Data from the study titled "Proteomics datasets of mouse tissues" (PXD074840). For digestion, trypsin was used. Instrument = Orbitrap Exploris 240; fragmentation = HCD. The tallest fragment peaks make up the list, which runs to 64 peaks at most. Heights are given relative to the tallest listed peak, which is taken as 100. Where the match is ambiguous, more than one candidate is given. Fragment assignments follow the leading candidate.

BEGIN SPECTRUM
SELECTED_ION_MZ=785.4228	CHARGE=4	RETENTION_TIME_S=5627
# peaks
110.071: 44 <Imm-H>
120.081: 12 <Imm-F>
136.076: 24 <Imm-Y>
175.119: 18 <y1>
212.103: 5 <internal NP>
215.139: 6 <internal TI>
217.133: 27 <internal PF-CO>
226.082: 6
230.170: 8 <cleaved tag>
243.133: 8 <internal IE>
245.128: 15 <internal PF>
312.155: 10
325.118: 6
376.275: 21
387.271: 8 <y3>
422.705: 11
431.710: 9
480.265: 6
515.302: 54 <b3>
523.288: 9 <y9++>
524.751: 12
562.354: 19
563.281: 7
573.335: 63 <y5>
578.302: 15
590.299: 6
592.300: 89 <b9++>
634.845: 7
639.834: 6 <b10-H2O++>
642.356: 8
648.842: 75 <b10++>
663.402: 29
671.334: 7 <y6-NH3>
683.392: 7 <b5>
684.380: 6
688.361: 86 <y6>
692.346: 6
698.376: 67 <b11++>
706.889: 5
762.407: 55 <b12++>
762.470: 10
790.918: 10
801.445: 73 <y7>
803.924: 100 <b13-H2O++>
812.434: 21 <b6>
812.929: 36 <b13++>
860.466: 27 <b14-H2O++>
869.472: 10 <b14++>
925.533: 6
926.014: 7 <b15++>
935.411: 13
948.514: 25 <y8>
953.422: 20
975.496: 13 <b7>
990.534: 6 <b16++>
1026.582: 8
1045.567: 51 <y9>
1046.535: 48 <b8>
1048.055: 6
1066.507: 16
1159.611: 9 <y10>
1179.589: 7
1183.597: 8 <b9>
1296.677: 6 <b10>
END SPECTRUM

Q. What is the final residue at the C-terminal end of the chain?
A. R = arginine.

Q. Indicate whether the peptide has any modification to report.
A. Yes, as follows: a TMT 6/10/11-plex tag on the N-terminus and deamidation on N21.

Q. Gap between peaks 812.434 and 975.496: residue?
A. Gap 163.062: tyrosine (Y), residue mass 163.063.

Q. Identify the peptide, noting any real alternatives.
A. [TMT6plex]-LGDPAEYAHLVQTIIENPFLN[Deamidated]GEVIR (confidence 99%)

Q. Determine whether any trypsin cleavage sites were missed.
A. The peptide contains none.